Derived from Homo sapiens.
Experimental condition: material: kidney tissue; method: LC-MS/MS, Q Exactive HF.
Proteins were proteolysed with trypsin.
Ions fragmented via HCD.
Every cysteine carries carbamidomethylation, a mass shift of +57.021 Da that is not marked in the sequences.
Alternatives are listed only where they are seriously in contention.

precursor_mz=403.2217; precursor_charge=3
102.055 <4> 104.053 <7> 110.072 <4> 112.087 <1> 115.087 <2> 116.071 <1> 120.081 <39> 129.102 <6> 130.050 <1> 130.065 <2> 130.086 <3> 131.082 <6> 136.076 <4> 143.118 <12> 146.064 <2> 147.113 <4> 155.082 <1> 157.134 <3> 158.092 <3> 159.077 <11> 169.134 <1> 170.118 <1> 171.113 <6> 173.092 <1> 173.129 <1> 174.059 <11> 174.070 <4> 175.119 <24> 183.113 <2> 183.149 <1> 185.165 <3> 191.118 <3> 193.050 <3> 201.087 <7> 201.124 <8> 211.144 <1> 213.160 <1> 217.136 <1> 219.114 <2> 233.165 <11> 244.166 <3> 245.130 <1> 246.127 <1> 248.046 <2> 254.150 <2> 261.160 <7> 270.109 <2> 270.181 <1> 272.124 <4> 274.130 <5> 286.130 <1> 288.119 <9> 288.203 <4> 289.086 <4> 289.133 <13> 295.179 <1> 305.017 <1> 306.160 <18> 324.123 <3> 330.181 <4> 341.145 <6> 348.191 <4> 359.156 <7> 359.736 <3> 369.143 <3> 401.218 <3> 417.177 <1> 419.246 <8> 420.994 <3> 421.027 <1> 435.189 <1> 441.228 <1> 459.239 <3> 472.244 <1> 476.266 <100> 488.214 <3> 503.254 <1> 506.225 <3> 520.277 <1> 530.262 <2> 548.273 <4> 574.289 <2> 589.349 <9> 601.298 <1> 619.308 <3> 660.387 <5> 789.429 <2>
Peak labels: 175.119 y1 +R, 306.160 y2 +M, 419.246 y3 +I, 476.266 y4 +G, 589.349 y5 +I, 295.179 y5^2, 660.387 y6 +A, 261.160 b2 +FL, 348.191 b3 +S, 548.273 b5 +AE, 619.308 b6 +A, 158.092 y1-NH3, 289.133 y2-NH3, 459.239 y4-NH3, 330.181 b3-H2O, 401.218 b4-H2O, 530.262 b5-H2O, 601.298 b6-H2O, 233.165 a2, 520.277 a5, 131.082 SA-CO internal, 143.118 IG-CO internal, 159.077 SA internal, 171.113 IG internal, 173.092 AE-CO internal, 173.129 LS-CO internal, 183.113 LS-H2O internal, 201.087 AE internal, 201.124 LS internal, 217.136 IM-CO internal, 245.130 IM internal, 270.109 SAE-H2O internal, 272.124 AEA internal, 288.119 SAE internal, 359.156 SAEA internal, 102.055 E immonium, 104.053 M immonium, 112.087 R-NH3 immonium, 120.081 F immonium
Proposed sequence: FLSAEAIGIMR, probability 99%
Monoisotopic mass: 1206.6431 Da
Precursor mass error: +0.2 ppm
Share of listed intensity explained: 74%
Bond coverage: 8 of 10
Organism: Homo sapiens
Measured neutral mass: 1206.643 Da
Stretches of unproven order: F1-L2, A4-E5